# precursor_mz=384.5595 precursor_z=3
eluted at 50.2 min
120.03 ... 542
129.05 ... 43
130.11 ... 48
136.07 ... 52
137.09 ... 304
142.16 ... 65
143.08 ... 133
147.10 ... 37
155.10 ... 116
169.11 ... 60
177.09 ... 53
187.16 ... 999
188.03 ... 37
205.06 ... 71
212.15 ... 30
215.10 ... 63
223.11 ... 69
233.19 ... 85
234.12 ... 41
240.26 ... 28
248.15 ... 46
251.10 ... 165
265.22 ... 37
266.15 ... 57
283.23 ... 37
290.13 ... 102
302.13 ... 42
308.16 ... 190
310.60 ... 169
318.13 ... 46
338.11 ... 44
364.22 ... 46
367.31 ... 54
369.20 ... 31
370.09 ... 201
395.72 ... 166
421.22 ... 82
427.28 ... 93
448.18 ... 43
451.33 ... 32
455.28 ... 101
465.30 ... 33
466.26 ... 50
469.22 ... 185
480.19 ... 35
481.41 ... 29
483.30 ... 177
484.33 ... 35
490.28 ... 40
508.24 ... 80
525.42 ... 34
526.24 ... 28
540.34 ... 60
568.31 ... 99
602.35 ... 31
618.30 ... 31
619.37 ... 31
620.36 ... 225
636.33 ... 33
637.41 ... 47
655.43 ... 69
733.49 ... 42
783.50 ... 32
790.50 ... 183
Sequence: TLFGLHLSQK(+8.01) (prob. 99%)
Monoisotopic mass: 1150.6590 Da
Error: -2.0 ppm
Share of listed intensity explained: 58%
Neutral mass: 1150.657 Da
Ions assigned: immonium F 120.03, y1-H2O 137.09, y1 155.10, a2 187.16, b2 215.10, y2-H2O 265.22, y2 283.23, y5++ 310.60, y6++ 367.31, y3 370.09, y7++ 395.72, y4-H2O 465.30, y4-NH3 466.26, y8++ 469.22, y4 483.30, y4 isotope 484.33, y5 620.36, y6 733.49, y7 790.50

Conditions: The sample originates from Homo sapiens. Experimental condition: strain: HEK293 Flp-In T-REx; material: whole cell lysate; medium: SILAC DMEM high glucose with 10% dialyzed FBS; time: 72 h after siRNA transfection; silac mix: TRABD siRNA versus non-targeting siRNA. For digestion, trypsin was used. Fragmentation by HCD; spectra measured on Orbitrap Ascend. Fragment tolerance: 0.5 m/z.